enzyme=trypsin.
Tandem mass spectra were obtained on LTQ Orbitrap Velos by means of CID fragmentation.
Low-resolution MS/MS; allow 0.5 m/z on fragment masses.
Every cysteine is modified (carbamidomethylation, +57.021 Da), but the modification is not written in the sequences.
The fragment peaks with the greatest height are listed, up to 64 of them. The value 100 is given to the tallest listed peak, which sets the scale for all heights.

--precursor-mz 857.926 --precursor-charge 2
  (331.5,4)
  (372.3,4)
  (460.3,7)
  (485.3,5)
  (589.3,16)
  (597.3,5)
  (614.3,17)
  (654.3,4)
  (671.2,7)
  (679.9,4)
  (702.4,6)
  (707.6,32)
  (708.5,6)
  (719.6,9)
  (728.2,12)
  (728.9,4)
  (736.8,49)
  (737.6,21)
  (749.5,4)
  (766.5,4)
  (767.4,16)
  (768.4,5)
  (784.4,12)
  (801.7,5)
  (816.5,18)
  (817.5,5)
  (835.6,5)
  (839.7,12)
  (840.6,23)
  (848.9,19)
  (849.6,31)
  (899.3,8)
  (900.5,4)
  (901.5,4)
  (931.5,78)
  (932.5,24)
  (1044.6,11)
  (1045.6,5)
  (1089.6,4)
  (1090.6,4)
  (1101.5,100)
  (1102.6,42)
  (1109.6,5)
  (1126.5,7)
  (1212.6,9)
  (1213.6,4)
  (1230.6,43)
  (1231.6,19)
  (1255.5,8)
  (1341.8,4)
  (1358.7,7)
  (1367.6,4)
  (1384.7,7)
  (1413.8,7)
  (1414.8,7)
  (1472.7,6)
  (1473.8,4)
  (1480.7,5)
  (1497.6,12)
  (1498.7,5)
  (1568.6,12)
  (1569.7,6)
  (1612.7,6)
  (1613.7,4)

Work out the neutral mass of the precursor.
M = (m/z − 1.00728) × 2 = 1713.837 Da.

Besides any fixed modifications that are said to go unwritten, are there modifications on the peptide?
No, none to report.

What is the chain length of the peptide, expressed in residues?
It contains 15 residues.

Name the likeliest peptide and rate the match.
IENQEGIDNIEEIAK, 99%

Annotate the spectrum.
y4	460.3
y5	589.3
y6	702.4
y7	816.5
y8	931.5
y9	1044.6
y10	1101.5
y11	1230.6
y12	1358.7
y12²⁺	679.9
y13	1472.7
y13²⁺	736.8
b4	485.3
b5	614.3
b6	671.2
b7	784.4
b8	899.3
b10	1126.5
b11	1255.5
b12	1384.7
b13	1497.6
b14	1568.6
y11-H2O	1212.6
b5-NH3	597.3
b6-NH3	654.3
b7-H2O	766.5
b7-NH3	767.4
b10-NH3	1109.6
b12-NH3	1367.6
b13-NH3	1480.7
precursor-H2O²⁺	848.9
b7-NH3 M+1	768.4
y7 M+1	817.5
b8 M+1	900.5
y8 M+1	932.5
y9 M+1	1045.6
y10 M+1	1102.6
y11 M+1	1231.6
y13 M+1	1473.8
b13 M+1	1498.7
b14 M+1	1569.7

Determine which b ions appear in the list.
b4, b5, b6, b7, b8, b10, b11, b12, b13 and b14.

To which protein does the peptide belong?
Pyruvate kinase (pyk, O51323), residues 215 to 229.

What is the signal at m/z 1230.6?
What appears at m/z 1230.6 is y11, namely the last 11 residues (EGIDNIEEIAK), charge 1+.

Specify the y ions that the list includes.
y4, y5, y6, y7, y8, y9, y10, y11, y12 and y13.